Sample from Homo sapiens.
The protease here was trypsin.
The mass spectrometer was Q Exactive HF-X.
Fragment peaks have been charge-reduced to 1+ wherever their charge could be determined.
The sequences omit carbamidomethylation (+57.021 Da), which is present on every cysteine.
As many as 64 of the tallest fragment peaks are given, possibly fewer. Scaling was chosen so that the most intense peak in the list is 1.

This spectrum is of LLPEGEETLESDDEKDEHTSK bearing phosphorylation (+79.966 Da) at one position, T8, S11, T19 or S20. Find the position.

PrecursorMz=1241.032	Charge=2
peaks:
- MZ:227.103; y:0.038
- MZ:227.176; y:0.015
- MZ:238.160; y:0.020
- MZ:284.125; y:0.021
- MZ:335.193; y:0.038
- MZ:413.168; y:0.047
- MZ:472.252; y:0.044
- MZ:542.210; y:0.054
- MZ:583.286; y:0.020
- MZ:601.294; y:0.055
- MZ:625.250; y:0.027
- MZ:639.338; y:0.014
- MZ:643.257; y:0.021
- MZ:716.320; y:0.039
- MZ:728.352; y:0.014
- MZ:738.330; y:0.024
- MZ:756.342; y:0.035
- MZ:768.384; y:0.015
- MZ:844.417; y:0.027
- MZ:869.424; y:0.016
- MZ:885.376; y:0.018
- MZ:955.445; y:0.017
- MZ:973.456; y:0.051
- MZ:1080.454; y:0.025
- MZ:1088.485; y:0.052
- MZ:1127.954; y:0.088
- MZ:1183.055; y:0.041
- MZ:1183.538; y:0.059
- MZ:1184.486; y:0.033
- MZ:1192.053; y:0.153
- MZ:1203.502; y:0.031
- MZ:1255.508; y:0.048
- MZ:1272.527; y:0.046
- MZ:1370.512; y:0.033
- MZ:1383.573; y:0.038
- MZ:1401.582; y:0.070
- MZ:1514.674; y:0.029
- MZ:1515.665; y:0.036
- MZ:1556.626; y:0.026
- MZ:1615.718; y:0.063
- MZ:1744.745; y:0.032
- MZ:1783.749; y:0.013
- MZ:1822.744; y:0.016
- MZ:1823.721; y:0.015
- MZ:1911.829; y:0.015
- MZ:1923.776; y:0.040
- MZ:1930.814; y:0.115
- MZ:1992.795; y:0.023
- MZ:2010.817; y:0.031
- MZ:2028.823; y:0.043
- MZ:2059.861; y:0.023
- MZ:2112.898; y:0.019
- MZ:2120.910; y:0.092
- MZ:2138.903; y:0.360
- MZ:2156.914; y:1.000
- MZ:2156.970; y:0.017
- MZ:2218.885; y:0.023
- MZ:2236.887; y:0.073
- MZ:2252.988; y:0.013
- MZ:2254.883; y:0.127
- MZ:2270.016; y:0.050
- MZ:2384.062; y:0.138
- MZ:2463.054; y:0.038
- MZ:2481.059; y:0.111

Localization to S11 is in line with b8 at 869.424 and y11 at 1370.512; localization to T8 is not. Compatible with y5 at 601.294, y8 at 973.456 and y9 at 1088.485: S11. Not compatible: T19. Checked against y5 at 601.294, y8 at 973.456 and y9 at 1088.485: S11 fits, no fit for S20. The modification resides on S11; written in full, LLPEGEETLES[Phospho]DDEKDEHTSK.

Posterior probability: 99%
Interpreted peaks: 227.103 is int PE; 227.176 is b2; 284.125 is int PEG; 335.193 is y3; 413.168 is int PEGE; 472.252 is y4; 542.210 is int PEGEE; 583.286 is y5-18; 601.294 is y5; 639.338 is b6; 643.257 is int PEGEET; 716.320 is y6; 768.384 is b7; 844.417 is y7; 869.424 is b8; 955.445 is y8-18; 973.456 is y8; 1088.485 is y9; 1127.954 is y19^2; 1184.486 is y20^2; 1192.053 is parent-98^2; 1203.502 is y10; 1272.527 is y11-98; 1370.512 is y11; 1401.582 is y12-98; 1514.674 is y13-98; 1515.665 is y13-98 isotope; 1615.718 is y14-98; 1744.745 is y15-98; 1911.829 is b17-98; 1930.814 is y17-98; 1992.795 is b17-17; 2059.861 is y18-98; 2156.914 is y19-98; 2236.887 is y19-18; 2254.883 is y19; 2270.016 is y20-98; 2481.059 is parent